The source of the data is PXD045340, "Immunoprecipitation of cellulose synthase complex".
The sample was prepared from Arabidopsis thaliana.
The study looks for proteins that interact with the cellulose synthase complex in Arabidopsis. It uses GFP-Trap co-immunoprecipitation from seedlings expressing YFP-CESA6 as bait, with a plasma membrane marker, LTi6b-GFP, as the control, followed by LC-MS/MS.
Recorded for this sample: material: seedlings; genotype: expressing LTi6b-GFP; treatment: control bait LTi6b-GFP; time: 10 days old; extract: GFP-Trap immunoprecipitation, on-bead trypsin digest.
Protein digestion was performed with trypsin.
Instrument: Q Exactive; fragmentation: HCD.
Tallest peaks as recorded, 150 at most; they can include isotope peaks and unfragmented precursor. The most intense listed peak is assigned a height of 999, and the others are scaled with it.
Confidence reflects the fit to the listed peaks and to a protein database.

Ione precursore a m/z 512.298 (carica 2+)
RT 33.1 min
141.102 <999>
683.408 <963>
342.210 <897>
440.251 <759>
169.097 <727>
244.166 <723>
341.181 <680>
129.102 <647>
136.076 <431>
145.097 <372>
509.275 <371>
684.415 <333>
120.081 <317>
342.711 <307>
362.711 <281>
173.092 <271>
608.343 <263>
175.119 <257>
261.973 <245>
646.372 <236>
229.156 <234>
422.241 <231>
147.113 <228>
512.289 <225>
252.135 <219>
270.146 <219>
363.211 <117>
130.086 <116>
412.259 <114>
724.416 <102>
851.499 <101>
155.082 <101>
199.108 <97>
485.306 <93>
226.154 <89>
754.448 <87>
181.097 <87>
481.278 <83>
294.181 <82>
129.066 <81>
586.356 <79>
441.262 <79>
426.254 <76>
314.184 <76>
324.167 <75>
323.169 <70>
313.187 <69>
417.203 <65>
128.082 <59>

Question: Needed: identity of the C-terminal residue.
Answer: Lysine (K).

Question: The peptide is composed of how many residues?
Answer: It contains 11 residues.

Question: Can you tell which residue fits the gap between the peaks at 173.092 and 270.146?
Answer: The step is 97.054; proline (P) has residue mass 97.053 and matches it.

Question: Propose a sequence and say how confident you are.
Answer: ATPAPTAAVPK [firm, 99%]

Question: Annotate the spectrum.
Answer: 129.102 -> y1-H2O, 130.086 -> y1-NH3, 141.102 -> int PA-CO, 145.097 -> a2, 147.113 -> y1, 155.082 -> b2-H2O, 169.097 -> int PA, 173.092 -> b2, 181.097 -> int TP-H2O, 199.108 -> int TP, 226.154 -> y2-H2O, 244.166 -> y2, 252.135 -> b3-H2O, 270.146 -> b3, 313.187 -> a4, 323.169 -> b4-H2O, 341.181 -> b4, 342.210 -> y7 2+, 342.711 -> y7 2+ isotope, 426.254 -> y9 2+, 440.251 -> int PTAAV, 485.306 -> y5, 509.275 -> int PAPTAA, 586.356 -> y6, 683.408 -> y7, 684.415 -> y7 isotope, 754.448 -> y8, 851.499 -> y9

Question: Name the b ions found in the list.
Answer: b2, b3 and b4.

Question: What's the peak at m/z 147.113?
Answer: The ion y1 accounts for m/z 147.113: the last residue (K), charge 1+.

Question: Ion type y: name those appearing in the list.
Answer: y1, y2, y5, y6, y7, y8 and y9.

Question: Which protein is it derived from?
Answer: Large ribosomal subunit protein eL19x (RPL19A, Q9SRX2), residues 199 to 209; number of other genes with the same peptide: 2.